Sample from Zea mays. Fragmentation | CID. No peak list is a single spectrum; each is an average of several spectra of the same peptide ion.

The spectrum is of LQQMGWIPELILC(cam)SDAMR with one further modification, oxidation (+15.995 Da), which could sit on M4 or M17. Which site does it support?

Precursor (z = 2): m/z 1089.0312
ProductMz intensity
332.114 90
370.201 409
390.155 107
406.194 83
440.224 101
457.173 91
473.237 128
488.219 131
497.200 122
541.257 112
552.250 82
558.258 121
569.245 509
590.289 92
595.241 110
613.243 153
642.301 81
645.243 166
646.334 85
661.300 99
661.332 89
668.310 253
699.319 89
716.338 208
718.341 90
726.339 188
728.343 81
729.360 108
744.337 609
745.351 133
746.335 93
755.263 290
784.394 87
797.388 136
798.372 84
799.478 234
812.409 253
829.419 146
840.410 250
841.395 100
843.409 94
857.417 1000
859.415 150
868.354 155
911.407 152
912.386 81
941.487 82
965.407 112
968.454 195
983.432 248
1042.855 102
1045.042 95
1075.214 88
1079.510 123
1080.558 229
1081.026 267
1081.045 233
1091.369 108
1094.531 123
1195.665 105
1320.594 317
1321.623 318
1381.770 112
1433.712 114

There is a fit between b6 at 744.337, b7 at 857.417 and y11 at 1320.594 and M17, and none between b6 at 744.337, b7 at 857.417 and y11 at 1320.594 and M4. Answer: M17 (LQQMGWIPELILC(cam)SDAM(ox)R).

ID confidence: almost certain
Matched peaks: 370.20 b3, 488.22 int. MGWI, 558.26 b5, 595.24 y5, 716.34 a6, 726.34 b6-H2O, 744.34 b6, 745.35 b6 isotope, 755.26 y6, 829.42 a7, 840.41 b7-NH3, 857.42 b7, 868.35 y7, 968.45 y16++, 1094.53 y9, 1320.59 y11, 1433.71 y12